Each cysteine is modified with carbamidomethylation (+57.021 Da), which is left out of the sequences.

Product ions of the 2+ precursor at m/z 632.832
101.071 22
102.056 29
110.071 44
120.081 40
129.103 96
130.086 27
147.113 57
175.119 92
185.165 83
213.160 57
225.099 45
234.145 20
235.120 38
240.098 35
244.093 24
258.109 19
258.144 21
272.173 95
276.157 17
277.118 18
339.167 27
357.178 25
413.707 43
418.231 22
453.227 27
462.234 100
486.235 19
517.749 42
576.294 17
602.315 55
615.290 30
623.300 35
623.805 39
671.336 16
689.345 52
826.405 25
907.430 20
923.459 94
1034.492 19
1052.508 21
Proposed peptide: LVEPHSPSPSSK - very high, 99%
Modified residues: none | Calculated monoisotopic mass: 1263.6459 Da | Share of listed intensity explained: 64% | Backbone bonds with an ion: 9 of 11 | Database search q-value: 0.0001 | Source protein: Zinc finger protein 609 (ZNF609, O15014) | Protein positions: 571-582 | Residues the ladder does not order: P7-S8, P9-S10
Ions assigned: 102.056: Imm-E, 110.071: Imm-H, 129.103: y1-H2O, 130.086: y1-NH3, 147.113: y1, 185.165: a2, 213.160: b2, 225.099: internal HS, 234.145: y2, 235.120: internal PH, 413.707: y8^2, 418.231: y4, 453.227: y9-H2O^2, 462.234: y9^2, 517.749: y10-H2O^2, 576.294: y11^2, 602.315: y6, 671.336: y7-H2O, 689.345: y7, 826.405: y8, 923.459: y9, 1034.492: y10-H2O, 1052.508: y10

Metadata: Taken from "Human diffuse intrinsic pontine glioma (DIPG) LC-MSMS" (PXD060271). Organism(s): Homo sapiens. Whole cell lysates pulled down with anti-Flag affinity gel; eluates run on SDS-PAGE, Coomassie-stained, all bands excised and in-gel digested; LC-MS/MS on Q Exactive HF; proteins searched against human UniProt at 1% FDR. Sample conditions: material: cells; extract: anti-Flag immunoprecipitation. The protease used was trypsin. How were the spectra acquired? On Q Exactive HF, using HCD.